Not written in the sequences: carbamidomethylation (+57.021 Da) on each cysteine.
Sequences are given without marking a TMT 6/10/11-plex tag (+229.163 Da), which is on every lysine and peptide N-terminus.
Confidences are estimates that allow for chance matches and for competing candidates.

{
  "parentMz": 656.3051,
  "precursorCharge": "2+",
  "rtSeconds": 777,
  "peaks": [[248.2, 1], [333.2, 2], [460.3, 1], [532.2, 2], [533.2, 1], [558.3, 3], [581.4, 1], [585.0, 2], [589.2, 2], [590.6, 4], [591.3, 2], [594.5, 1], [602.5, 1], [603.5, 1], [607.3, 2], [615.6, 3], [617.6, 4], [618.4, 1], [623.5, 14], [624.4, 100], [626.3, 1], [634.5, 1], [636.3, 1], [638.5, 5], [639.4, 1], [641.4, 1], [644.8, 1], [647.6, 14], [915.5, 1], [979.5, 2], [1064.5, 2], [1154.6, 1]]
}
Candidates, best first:
  TEENM[Oxidation]EGTR | high, 90%
Modified residues: oxidation on M5
Molecular formula: C48[13C]4H87N14[15N]O22S
Error: -1.4 ppm
Matched intensity: 8%
Backbone bonds with an ion: 0 of 8
Protein's organism: Homo sapiens
Observed mass: 1310.596 Da
Order not shown by the fragments: T1-R9
Peak assignments: 647.6 [prec-H2O++]

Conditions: Organism of origin: Homo sapiens. Digestion was done with trypsin. Data were collected with CID fragmentation on Orbitrap Fusion Lumos. Fragments were measured at unit resolution, so match them within 0.5 m/z.